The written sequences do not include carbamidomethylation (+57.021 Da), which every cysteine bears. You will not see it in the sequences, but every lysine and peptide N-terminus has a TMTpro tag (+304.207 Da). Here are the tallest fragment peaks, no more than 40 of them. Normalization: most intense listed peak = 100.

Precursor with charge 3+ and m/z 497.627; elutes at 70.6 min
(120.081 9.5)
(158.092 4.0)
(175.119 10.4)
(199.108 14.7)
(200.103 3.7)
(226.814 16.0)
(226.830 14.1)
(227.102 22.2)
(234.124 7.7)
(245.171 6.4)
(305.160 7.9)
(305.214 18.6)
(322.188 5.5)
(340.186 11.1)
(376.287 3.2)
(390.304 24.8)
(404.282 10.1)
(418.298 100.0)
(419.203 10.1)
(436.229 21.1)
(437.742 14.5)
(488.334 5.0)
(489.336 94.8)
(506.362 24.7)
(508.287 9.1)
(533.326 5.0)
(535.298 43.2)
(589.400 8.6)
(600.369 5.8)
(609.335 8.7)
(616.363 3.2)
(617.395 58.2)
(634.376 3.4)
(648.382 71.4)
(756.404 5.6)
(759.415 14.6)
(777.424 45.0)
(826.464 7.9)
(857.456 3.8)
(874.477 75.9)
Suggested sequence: IAQPELVNFR
Chance of being right: 0.99
Elemental formula: C62[13C]7H112N16[15N]2O18
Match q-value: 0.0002
Measured neutral mass: 1489.859 Da
Residues the ladder does not order: none
Annotation:
(120.081 9.5) [imm F]
(158.092 4.0) [y1-NH3]
(175.119 10.4) [y1]
(199.108 14.7) [internal PE-CO]
(200.103 3.7) [internal AQ]
(226.814 16.0) [n/a]
(226.830 14.1) [n/a]
(227.102 22.2) [internal PE]
(234.124 7.7) [n/a]
(245.171 6.4) [n/a]
(305.160 7.9) [y2-NH3]
(305.214 18.6) [tag ion]
(322.188 5.5) [y2]
(340.186 11.1) [internal PEL]
(376.287 3.2) [n/a]
(390.304 24.8) [a1]
(404.282 10.1) [n/a]
(418.298 100.0) [b1]
(419.203 10.1) [y3-NH3]
(436.229 21.1) [y3]
(437.742 14.5) [y7²⁺]
(488.334 5.0) [n/a]
(489.336 94.8) [b2]
(506.362 24.7) [n/a]
(508.287 9.1) [n/a]
(533.326 5.0) [n/a]
(535.298 43.2) [y4]
(589.400 8.6) [a3]
(600.369 5.8) [b3-NH3]
(609.335 8.7) [n/a]
(616.363 3.2) [n/a]
(617.395 58.2) [b3]
(634.376 3.4) [n/a]
(648.382 71.4) [y5]
(756.404 5.6) [n/a]
(759.415 14.6) [y6-H2O]
(777.424 45.0) [y6]
(826.464 7.9) [b5-NH3]
(857.456 3.8) [y7-NH3]
(874.477 75.9) [y7]

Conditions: Proteolytic enzyme: trypsin. The mass spectrometer was Orbitrap Fusion Lumos.